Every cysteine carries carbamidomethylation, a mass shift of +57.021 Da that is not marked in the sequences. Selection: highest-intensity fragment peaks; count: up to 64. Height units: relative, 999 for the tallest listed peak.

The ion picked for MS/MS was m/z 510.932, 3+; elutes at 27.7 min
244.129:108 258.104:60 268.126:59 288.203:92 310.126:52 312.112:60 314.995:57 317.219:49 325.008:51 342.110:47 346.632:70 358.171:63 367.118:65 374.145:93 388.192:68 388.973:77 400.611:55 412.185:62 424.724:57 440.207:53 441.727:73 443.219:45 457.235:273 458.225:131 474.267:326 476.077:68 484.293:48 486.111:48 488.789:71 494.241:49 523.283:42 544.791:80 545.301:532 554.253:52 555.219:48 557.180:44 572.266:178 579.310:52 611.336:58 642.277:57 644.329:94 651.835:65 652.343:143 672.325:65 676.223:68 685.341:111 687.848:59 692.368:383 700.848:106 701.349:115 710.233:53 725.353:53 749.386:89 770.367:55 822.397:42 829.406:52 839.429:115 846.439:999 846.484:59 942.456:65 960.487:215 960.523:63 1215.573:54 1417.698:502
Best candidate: IDVDKNPGFAGQ[Deamidated]LR
Confidence: probable, 95%
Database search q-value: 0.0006
Protein match: Thioredoxin (CCNA_00109, A0A0H3C5Z7)
Protein positions: 73-86
Protein's organism: Caulobacter vibrioides
Measured neutral mass: 1529.774 Da
Annotated peaks:
- internal DK, 244.129
- y2, 288.203
- internal DKN, 358.171
- b4, 443.219
- y4-NH3, 457.235
- internal DVDK, 458.225
- y4, 474.267
- y10++, 544.791
- y5, 545.301
- y12++, 651.835
- b6, 685.341
- y6, 692.368
- y13-NH3++, 700.848
- y13-NH3++ iso1, 701.349
- y7, 749.386
- b8-NH3, 822.397
- y8-NH3, 829.406
- b8, 839.429
- y8, 846.439
- y9, 960.487
- y13, 1417.698

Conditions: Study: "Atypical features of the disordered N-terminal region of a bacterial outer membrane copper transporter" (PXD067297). Organism: Caulobacter vibrioides NA1000. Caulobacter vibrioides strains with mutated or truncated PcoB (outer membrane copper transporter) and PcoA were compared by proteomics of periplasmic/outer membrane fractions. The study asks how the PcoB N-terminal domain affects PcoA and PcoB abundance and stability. Conditions of this sample: strain: NA1000; medium: PYE. The digesting enzyme was trypsin. The spectra were recorded on timsTOF Pro.